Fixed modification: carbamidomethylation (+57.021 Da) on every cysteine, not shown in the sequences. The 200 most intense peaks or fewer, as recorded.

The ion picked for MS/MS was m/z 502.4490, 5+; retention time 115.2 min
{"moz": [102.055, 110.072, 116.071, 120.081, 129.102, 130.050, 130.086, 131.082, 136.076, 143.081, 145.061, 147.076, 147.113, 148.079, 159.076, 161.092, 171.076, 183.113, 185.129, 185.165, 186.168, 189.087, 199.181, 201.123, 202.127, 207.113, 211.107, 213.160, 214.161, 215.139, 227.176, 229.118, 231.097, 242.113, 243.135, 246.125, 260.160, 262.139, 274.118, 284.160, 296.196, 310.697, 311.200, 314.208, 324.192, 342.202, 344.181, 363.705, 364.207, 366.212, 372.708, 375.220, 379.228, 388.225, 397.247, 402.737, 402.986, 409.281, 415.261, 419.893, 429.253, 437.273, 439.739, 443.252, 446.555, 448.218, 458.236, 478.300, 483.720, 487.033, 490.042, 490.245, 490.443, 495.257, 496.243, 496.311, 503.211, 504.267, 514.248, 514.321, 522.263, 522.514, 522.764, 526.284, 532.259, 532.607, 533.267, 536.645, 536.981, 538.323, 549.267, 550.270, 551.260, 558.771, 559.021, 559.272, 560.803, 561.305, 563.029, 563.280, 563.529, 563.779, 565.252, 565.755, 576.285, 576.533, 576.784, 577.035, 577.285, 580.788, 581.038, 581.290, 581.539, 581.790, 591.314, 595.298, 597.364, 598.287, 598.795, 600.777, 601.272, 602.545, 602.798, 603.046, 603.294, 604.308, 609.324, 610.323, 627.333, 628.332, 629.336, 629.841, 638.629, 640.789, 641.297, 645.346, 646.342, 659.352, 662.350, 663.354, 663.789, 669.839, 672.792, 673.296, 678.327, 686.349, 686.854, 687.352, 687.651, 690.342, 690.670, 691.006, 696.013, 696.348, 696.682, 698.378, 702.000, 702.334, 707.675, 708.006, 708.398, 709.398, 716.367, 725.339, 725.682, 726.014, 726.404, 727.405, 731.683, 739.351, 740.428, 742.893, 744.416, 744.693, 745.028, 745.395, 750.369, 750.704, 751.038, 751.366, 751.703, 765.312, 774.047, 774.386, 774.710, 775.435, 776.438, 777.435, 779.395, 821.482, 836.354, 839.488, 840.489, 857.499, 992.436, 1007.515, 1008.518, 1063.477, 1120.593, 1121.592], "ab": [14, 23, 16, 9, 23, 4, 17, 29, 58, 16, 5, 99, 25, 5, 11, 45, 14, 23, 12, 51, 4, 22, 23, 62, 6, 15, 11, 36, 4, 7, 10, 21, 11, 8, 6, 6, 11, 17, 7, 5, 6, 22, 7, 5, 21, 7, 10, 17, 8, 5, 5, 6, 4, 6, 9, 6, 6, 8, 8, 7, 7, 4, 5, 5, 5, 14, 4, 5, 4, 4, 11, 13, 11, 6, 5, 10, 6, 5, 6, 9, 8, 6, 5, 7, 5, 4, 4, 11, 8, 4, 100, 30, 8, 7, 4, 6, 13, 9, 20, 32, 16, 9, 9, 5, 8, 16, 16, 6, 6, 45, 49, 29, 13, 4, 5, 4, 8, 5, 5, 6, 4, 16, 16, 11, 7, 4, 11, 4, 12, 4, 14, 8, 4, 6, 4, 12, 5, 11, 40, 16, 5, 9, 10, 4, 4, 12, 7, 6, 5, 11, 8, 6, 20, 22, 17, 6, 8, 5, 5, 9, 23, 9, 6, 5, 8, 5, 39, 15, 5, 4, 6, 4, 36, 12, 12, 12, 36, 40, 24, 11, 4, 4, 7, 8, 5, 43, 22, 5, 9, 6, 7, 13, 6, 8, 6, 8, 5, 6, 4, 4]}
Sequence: TSAYSRNDELNHLEEEGRFLK
Reliability: strong
Monoisotopic mass: 2507.2041 Da; Precursor mass error: +1.8 ppm; Explained intensity: 23%; Backbone bonds with an ion: 12 of 20; Organism: Homo sapiens; Precursor neutral mass: 2507.209 Da
Labelled peaks:
m/z 102.06: imm E
m/z 110.07: imm H
m/z 120.08: imm F
m/z 129.10: y1-H2O
m/z 130.09: y1-NH3
m/z 136.08: imm Y
m/z 147.11: y1
m/z 161.09: a2
m/z 171.08: b2-H2O
m/z 189.09: b2
m/z 242.11: b3-H2O
m/z 310.70: y5²⁺
m/z 311.20: y5²⁺ M+1
m/z 366.21: y6-H2O²⁺
m/z 375.22: y6²⁺
m/z 419.89: y10³⁺
m/z 439.74: y7²⁺
m/z 495.26: y8-H2O²⁺
m/z 560.80: y9²⁺
m/z 561.31: y9²⁺ M+1
m/z 629.34: y10²⁺
m/z 629.84: y10²⁺ M+1
m/z 686.35: y11²⁺
m/z 686.85: y11²⁺ M+1
m/z 687.35: y11²⁺ M+2
m/z 696.01: y17³⁺
m/z 696.35: y17³⁺ M+1
m/z 696.68: y17³⁺ M+2
m/z 742.89: y12²⁺
m/z 750.37: y18³⁺
m/z 750.70: y18³⁺ M+1
m/z 751.04: y18³⁺ M+2
m/z 751.37: y18³⁺ M+3
m/z 774.05: y19³⁺
m/z 774.39: y19³⁺ M+1
m/z 1007.52: y8
m/z 1008.52: y8 M+1
m/z 1120.59: y9
m/z 1121.59: y9 M+1

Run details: In terms of species, the sample is from Homo sapiens. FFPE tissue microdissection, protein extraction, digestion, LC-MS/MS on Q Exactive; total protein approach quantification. Conditions of this sample: material: colorectal tissue, microdissected cells (FFPE); clinical group: adenoma. Enzyme used for proteolysis: trypsin. Fragmentation | HCD.